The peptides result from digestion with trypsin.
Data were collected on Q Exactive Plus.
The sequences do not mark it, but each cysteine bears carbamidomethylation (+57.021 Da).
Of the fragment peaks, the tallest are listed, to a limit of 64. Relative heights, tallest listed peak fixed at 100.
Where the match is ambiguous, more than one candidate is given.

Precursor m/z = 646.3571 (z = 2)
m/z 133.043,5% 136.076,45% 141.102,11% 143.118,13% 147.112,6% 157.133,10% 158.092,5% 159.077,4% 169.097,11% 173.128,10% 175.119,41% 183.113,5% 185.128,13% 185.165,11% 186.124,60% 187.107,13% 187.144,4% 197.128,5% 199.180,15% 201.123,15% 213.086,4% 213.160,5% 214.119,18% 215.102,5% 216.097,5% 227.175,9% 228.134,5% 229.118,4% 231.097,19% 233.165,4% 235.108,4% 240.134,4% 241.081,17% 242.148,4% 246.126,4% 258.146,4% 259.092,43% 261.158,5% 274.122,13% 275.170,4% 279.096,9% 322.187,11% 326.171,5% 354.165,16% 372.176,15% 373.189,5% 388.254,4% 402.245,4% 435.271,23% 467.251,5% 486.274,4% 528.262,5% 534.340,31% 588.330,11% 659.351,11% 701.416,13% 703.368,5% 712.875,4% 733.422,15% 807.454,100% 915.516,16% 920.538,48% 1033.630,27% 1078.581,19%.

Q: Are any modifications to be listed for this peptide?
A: No.

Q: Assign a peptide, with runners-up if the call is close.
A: {"EELLCIVIFR": "99%"}

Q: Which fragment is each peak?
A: y1 at 175.119, y2 at 322.187, y3 at 435.271, y4 at 534.340, y6 at 807.454, y7 at 920.538, y8 at 1033.630, b2 at 259.092, b3 at 372.176, y1-NH3 at 158.092, b2-H2O at 241.081, b3-H2O at 354.165, b4-H2O at 467.251, a2 at 231.097, int(IV-CO) at 185.165, int(LL-CO) at 199.180, int(IV) at 213.160, int(LL) at 227.175, int(IF-CO) at 233.165, int(LC-CO) at 246.126, int(IF) at 261.158, int(LC) at 274.122, int(CIV) at 373.189, int(LCIV) at 486.274, immonium C(cam) at 133.043

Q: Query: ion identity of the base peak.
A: m/z 807.454 corresponds to y6, i.e. the last 6 residues (CIVIFR), charge 1+.